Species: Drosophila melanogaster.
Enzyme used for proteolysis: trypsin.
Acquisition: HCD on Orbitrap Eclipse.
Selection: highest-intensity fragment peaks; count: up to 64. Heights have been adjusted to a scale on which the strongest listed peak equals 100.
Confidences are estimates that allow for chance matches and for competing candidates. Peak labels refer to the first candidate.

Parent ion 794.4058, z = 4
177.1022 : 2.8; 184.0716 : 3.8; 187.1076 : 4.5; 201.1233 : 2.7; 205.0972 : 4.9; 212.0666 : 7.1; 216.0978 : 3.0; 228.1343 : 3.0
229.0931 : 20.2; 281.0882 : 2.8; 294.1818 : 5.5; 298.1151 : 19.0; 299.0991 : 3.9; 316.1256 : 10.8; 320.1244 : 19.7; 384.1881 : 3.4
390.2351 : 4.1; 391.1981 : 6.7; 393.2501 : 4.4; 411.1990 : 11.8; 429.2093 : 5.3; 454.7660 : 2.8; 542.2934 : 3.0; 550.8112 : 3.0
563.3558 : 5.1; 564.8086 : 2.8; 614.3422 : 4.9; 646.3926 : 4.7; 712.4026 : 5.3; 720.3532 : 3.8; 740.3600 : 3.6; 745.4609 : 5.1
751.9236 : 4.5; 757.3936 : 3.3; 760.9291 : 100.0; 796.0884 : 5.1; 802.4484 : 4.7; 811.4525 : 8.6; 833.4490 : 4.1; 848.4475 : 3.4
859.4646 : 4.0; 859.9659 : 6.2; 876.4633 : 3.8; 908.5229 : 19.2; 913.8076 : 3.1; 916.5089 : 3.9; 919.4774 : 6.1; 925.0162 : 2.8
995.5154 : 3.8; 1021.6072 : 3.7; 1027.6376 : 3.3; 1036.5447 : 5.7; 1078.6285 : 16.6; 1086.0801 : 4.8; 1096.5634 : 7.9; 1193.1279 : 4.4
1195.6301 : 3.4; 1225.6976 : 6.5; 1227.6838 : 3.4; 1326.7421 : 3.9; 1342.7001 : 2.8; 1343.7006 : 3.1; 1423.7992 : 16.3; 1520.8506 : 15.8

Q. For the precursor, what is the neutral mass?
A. The value is 3173.594 Da, the product of (m/z − 1.00728) and 4.

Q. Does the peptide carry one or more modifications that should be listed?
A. Yes, namely carbamidomethylation on C11.

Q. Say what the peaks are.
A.
320.1244: b3
1096.5634: y10
919.4774: y25+++
1036.5447: y19++
205.0972: b2
1086.0801: y20++
187.1076: y4-NH3++
1193.1279: y22++
833.4490: y23+++
390.2351: y4
995.5154: y9
876.4633: y24+++
720.3532: y7
1195.6301: y11
848.4475: y8
1343.7006: y12 13C
1342.7001: y12
177.1022: a2

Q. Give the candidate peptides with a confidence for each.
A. FGDVEEIDVVC(+57.02)SKAVLAFVTFKQSDAATK - 0.99